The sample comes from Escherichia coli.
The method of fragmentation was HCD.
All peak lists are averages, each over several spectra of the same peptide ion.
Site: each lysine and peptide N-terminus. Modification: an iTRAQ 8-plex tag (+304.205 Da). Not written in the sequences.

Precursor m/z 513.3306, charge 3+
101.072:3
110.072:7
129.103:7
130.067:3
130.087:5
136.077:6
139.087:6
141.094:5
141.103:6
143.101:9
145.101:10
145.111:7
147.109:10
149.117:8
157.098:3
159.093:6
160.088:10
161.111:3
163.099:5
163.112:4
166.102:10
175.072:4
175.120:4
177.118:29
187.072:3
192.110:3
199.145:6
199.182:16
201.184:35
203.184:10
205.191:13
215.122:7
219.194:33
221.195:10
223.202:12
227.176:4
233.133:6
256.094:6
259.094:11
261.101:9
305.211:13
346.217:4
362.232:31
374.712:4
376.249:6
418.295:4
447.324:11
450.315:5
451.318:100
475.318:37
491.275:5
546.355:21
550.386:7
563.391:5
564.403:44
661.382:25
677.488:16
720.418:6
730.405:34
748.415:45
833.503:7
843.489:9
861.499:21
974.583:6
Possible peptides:
- GIAN(deam)SILIK - 99%
Modifications: deamidation on N4; Formula: C56[13C]14H124N16[15N]2O19; Theoretical neutral mass: 1536.9701 Da; Backbone bonds with an ion: 8 of 8
Matched peaks:
187.07 → AN(deam) internal
199.18 → IL-CO internal
227.18 → IL internal
305.21 → intact tag
362.23 → b1
447.32 → a2
451.32 → y1
475.32 → b2
546.36 → b3
564.40 → y2
661.38 → b4
677.49 → y3
720.42 → a5
730.41 → b5-H2O
748.42 → b5
833.50 → a6
843.49 → b6-H2O
861.50 → b6
974.58 → b7